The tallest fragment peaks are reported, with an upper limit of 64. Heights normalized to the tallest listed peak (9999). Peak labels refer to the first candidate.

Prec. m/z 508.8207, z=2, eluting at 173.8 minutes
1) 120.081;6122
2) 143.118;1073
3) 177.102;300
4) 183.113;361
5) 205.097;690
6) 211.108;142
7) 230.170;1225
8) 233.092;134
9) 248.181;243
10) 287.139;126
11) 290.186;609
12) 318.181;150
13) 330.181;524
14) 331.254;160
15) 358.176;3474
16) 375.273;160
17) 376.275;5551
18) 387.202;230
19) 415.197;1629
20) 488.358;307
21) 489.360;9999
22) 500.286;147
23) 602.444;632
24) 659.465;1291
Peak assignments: immonium F (120.081); int(FG-CO) (177.102); a2 (183.113); int(FG) (205.097); b2 (211.108); cleaved tag (230.170); int(FGL) (318.181); a3 (330.181); b3 (358.176); y1 (376.275); a4 (387.202); b4 (415.197); y2 (489.360); y3 (602.444); y4 (659.465)
Best hit: (ac)-PAFGLLK(tmt)
Match probability: 40%
Alternative assignments: (ac)-PAFLGLK(tmt), 35%; another sequence or form, 25%
These differ by one swap of neighbours.
Measured neutral mass: 1015.627 Da

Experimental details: The biological source of the sample is Homo sapiens. Sample details: material: lung tissue; clinical group: never-smoker lung adenocarcinoma without EGFR or ALK alteration; extract: tryptic peptides, high-pH reversed-phase fraction, global proteome; fraction: 16. The proteins underwent trypsin digestion. Spectra were acquired by HCD fragmentation; the instrument was Q Exactive.